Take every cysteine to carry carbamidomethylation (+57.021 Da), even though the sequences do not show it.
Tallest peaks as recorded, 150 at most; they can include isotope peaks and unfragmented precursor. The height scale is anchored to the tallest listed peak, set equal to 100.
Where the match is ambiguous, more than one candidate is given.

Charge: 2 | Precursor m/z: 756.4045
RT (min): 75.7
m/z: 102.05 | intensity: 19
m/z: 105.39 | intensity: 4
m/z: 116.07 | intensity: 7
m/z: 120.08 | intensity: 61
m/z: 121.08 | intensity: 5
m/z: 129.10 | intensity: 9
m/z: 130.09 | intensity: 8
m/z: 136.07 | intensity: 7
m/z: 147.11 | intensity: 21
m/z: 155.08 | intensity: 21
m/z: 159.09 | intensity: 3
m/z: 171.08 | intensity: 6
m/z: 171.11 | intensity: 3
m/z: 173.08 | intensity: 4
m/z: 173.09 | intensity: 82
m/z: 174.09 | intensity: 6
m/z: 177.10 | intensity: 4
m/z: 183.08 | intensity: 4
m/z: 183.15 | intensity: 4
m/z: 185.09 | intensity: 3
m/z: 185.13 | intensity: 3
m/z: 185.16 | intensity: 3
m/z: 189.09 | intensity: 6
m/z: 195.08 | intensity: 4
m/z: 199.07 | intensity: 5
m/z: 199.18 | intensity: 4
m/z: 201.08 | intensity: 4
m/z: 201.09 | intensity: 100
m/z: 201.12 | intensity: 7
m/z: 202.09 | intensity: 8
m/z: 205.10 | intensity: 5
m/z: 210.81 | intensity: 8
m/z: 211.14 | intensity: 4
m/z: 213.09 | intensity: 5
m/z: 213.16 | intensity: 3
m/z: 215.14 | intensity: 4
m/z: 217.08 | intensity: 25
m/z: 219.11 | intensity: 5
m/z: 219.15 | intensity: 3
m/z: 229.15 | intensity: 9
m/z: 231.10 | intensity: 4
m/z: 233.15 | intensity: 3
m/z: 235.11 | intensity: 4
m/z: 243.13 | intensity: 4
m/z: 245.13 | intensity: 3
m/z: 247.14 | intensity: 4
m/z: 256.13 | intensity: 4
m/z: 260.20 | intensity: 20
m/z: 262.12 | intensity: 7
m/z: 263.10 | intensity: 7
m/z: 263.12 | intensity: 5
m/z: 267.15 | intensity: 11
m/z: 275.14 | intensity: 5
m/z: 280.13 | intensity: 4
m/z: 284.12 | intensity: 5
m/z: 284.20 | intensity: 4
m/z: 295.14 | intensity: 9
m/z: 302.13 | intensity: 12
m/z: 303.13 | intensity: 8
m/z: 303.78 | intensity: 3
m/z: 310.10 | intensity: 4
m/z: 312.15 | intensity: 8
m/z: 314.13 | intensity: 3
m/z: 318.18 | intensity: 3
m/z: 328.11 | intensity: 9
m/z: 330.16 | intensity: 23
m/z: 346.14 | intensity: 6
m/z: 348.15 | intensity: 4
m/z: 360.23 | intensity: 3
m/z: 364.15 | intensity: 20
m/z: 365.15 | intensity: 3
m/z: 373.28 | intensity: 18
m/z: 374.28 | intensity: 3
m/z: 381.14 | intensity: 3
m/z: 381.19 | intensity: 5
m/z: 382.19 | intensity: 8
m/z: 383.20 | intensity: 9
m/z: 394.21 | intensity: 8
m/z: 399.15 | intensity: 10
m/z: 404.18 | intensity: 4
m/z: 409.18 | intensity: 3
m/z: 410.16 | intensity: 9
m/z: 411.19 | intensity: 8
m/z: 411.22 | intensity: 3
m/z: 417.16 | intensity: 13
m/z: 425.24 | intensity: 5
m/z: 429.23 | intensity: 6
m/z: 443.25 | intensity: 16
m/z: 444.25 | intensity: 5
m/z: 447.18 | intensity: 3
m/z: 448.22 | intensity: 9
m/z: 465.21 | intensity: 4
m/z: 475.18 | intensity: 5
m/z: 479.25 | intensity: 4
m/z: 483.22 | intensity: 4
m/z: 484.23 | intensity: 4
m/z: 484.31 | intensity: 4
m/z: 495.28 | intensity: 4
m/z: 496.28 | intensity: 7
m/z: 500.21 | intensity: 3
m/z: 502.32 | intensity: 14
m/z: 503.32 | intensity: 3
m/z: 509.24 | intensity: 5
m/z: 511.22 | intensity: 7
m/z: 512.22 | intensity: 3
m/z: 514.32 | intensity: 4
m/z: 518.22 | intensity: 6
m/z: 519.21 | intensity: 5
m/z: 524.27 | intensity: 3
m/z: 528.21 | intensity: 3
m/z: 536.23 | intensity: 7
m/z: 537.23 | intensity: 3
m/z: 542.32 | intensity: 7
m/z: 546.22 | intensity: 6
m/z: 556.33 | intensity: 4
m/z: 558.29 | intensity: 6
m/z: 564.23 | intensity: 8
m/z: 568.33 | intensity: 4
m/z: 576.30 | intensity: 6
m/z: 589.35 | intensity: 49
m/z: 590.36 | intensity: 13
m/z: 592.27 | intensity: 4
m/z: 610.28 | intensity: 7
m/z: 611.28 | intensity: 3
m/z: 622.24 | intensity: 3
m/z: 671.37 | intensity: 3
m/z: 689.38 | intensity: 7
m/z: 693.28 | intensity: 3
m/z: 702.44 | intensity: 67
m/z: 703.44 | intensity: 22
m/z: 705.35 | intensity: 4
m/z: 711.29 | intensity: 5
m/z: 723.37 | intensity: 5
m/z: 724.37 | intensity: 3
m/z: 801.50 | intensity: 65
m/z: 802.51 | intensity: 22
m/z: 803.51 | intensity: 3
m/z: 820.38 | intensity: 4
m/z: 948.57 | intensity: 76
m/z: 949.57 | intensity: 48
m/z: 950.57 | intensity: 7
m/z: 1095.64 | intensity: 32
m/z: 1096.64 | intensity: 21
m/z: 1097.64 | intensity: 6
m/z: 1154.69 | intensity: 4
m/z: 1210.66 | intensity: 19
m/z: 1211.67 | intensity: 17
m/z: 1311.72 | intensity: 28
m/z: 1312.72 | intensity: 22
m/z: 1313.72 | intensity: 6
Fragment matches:
147.11 → y1+
260.20 → y2+
373.28 → y3+
502.32 → y4+
589.35 → y5+
702.44 → y6+
801.50 → y7+
948.57 → y8+
1095.64 → y9+
1210.66 → y10+
1311.72 → y11+
201.09 → b2+
302.13 → b3+
417.16 → b4+
564.23 → b5+
711.29 → b6+
129.10 → y1-H2O+
130.09 → y1-NH3+
484.31 → y4-H2O+
183.08 → b2-H2O+
284.12 → b3-H2O+
399.15 → b4-H2O+
546.22 → b5-H2O+
693.28 → b6-H2O+
173.09 → a2+
536.23 → a5+
185.16 → VL-CO internal
189.09 → TD-CO internal
199.07 → TD-H2O internal
201.12 → LS internal
213.09 → ET-H2O internal
213.16 → VL internal
215.14 → EL-CO internal
217.08 → TD internal
219.15 → FV-CO internal
231.10 → ET internal
235.11 → DF-CO internal
243.13 → EL internal
247.14 → FV internal
263.10 → DF internal
267.15 → FF-CO internal
295.14 → FF internal
312.15 → LSE-H2O internal
330.16 → LSE internal
346.14 → TDF-H2O internal
360.23 → FVL internal
364.15 → TDF internal
394.21 → FFV internal
429.23 → VLSE internal
443.25 → LSEL internal
509.24 → DFFV internal
511.22 → TDFF internal
102.05 → E immonium
120.08 → F immonium
121.08 → F immonium 13C
174.09 → a2+ 13C
202.09 → b2+ 13C
365.15 → TDF internal 13C
374.28 → y3+ 13C
444.25 → LSEL internal 13C
503.32 → y4+ 13C
512.22 → TDFF internal 13C
537.23 → a5+ 13C
590.36 → y5+ 13C
703.44 → y6+ 13C
802.51 → y7+ 13C
949.57 → y8+ 13C
950.57 → y8+ 13C2
1096.64 → y9+ 13C
1097.64 → y9+ 13C2
1211.67 → y10+ 13C
1312.72 → y11+ 13C
1313.72 → y11+ 13C2
Putative peptide: AETDFFVLSELLK - firm, 99%
Modifications: none
Error: +1.7 ppm
Matched intensity: 76%
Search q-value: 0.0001
Observed mass: 1510.794 Da
Cleavage: one end was not made by the enzyme

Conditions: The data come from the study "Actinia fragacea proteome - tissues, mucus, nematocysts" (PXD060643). The sample originates from Actinia fragacea. The protein sample was treated with trypsin for digestion. Instrument: Q Exactive HF; fragmentation: HCD.